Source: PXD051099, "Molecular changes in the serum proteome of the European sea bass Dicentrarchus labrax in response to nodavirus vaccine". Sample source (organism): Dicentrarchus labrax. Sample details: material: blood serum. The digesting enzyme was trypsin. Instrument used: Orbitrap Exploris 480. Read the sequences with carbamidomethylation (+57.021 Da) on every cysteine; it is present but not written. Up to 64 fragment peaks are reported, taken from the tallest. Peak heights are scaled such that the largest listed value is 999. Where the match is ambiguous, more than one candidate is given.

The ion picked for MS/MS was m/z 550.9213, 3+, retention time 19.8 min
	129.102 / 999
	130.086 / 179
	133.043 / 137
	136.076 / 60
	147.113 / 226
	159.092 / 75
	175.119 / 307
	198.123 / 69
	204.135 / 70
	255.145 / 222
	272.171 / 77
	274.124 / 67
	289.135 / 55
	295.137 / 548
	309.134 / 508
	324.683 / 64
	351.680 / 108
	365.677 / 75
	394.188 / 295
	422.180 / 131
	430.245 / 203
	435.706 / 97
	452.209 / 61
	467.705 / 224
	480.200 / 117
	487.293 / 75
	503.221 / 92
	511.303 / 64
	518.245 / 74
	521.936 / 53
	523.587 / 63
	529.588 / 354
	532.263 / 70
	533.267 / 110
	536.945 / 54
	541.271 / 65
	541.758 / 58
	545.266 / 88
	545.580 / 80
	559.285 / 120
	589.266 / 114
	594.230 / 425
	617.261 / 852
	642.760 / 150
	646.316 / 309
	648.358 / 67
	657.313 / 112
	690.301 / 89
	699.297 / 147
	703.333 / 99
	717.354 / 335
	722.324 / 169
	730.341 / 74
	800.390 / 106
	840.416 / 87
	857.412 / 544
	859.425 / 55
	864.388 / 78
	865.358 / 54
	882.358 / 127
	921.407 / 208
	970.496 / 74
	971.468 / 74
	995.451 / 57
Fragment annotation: y1 +R (175.12), y2 +P (272.17), y4 +SA (430.25), y5 +E (559.29), y6 +S (646.32), y7 +A (717.35), y8 +M(+15.99) (864.39), y9 +G (921.41), b3 +RCY (480.20), b4 +H (617.26), b4²⁺ (309.13), b5 +I (730.34), b5²⁺ (365.68), b6²⁺ +G (394.19), b7²⁺ +M(+15.99) (467.71), b8²⁺ +A (503.22), b12²⁺ (690.30), y2-NH3 (255.15), y5-H2O (541.27), y8-CH4SO (800.39), y9-CH4SO (857.41), y10-CH4SO (970.50), a3 (452.21), a4 (589.27), precursor-CH4SO³⁺ (529.59), imm(C(cam)) (133.04), imm(Y) (136.08)
Potential peptides:
1. RCYHIGM(+15.99)ASESAPR (99%)
Elemental formula: C67H107N23O22S2
Calculated monoisotopic mass: 1649.7402 Da
Explained intensity: 53%
Cleavages seen: 10 of 13
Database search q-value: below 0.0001
From protein: B30.2/SPRY domain-containing protein (si:ch211-14a17.10, A0A8P4GA14)
Precursor neutral mass: 1649.742 Da
Residues the ladder does not order: R1-Y3, S11-A12